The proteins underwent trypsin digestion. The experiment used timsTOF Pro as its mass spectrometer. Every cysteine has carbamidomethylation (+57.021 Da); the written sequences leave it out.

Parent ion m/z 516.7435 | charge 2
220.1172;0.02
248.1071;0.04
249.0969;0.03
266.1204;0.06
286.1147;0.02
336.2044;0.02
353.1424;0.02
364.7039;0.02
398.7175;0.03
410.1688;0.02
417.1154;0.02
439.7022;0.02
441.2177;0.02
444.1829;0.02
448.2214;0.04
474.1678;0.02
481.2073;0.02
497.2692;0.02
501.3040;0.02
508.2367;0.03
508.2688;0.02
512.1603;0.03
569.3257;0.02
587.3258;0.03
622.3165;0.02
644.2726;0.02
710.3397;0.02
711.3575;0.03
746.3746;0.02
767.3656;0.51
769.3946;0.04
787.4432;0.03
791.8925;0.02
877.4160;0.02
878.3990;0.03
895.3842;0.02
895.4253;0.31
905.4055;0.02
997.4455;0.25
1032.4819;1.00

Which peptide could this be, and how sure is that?
HQGSSFVDR (high)

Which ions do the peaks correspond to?
b2-NH3 at 249.0969 | b2 at 266.1204 | b4 at 410.1688 | y8-NH3 2+ at 439.7022 | y8 2+ at 448.2214 | parent-NH3 2+ at 508.2367 | b6 at 644.2726 | y6 at 710.3397 | y7 at 767.3656 | y8-H2O at 877.4160 | y8-NH3 at 878.3990 | y8 at 895.4253 | parent at 1032.4819

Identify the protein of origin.
Homoserine O-acetyltransferase (metXA, B8GZZ0), residues 267 to 275.